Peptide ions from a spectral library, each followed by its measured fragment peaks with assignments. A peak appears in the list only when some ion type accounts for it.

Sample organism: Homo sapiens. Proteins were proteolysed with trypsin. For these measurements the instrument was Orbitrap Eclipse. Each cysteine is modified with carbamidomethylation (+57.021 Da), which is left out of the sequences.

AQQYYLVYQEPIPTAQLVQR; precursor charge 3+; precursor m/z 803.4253
175.119 / 2 (y_1); 181.097 / 3 (internal-PT-H2O); 183.077 / 2 (b_2-NH3); 183.149 / 9 (internal-PI-CO); 199.108 / 2 (internal-PT); 200.103 / 5 (b_2);
211.144 / 4 (internal-PI); 258.109 / 5 (internal-QE); 292.129 / 12 (internal-QY); 303.178 / 3 (y_2); 328.162 / 6 (b_3); 391.198 / 2 (internal-VYQ);
402.247 / 3 (y_3); 421.172 / 12 (internal-YQE); 440.219 / 2 (internal-YYL); 455.193 / 2 (internal-QYY); 456.768 / 54 (y_8^2+); 491.226 / 6 (b_4);
515.331 / 3 (y_4); 518.225 / 3 (internal-YQEP); 520.241 / 3 (internal-VYQE); 539.287 / 2 (internal-YYLV); 561.836 / 9 (y_10^2+); 568.277 / 2 (internal-QYYL);
626.294 / 2 (a_5); 626.358 / 3 (y_11^2+); 643.390 / 5 (y_5); 654.289 / 8 (b_5); 681.382 / 2 (y_12-H2O^2+); 690.387 / 2 (y_12^2+);
714.427 / 9 (y_6); 750.347 / 2 (b_6-NH3); 767.374 / 13 (b_6); 771.919 / 11 (y_13^2+); 815.474 / 7 (y_7); 838.447 / 2 (a_7);
849.416 / 4 (b_7-NH3); 866.442 / 29 (b_7); 894.517 / 2 (y_8-H2O); 912.528 / 100 (y_8); 1025.612 / 3 (y_9); 1029.506 / 7 (b_8);
1122.665 / 46 (y_10); 1157.565 / 4 (b_9); 1251.708 / 8 (y_11); 1286.607 / 13 (b_10); 1496.744 / 4 (b_12); 1497.747 / 4 (b_12 isotope)
Confidence: 99%

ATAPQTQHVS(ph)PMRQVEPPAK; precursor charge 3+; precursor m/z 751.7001
155.081 / 17 (b_2-H2O); 173.092 / 11 (b_2); 226.118 / 29 (b_3-H2O); 315.202 / 4 (y_3); 394.245 / 4 (y_4-H2O); 412.255 / 41 (y_4);
576.813 / 25 (y_10^2+); 660.313 / 6 (y_11^2+); 660.858 / 6 (y_12-H3PO4^2+); 670.659 / 100 (y_17^3+); 694.338 / 33 (y_18^3+); 709.847 / 4 (y_12^2+);
719.041 / 51 (precursor-H3PO4^3+); 728.021 / 5 (y_19^3+); 729.388 / 6 (y_13-H3PO4^2+); 741.371 / 4 (internal-PMRQVE); 745.698 / 37 (precursor-H2O^3+); 778.376 / 9 (y_13^2+);
843.941 / 9 (y_15-H3PO4^2+); 872.434 / 4 (b_16-H3PO4^2+); 872.935 / 6 (b_16-H3PO4^2+ isotope); 892.930 / 12 (y_15^2+); 921.421 / 12 (b_16^2+); 934.473 / 4 (b_9);
948.448 / 5 (y_16-NH3^2+); 956.496 / 23 (y_17-H3PO4^2+); 992.015 / 7 (y_18-H3PO4^2+); 996.966 / 4 (y_17-NH3^2+); 1003.495 / 8 (b_10-H3PO4); 1005.483 / 35 (y_17^2+);
1041.006 / 23 (y_18^2+)
Confidence: 99%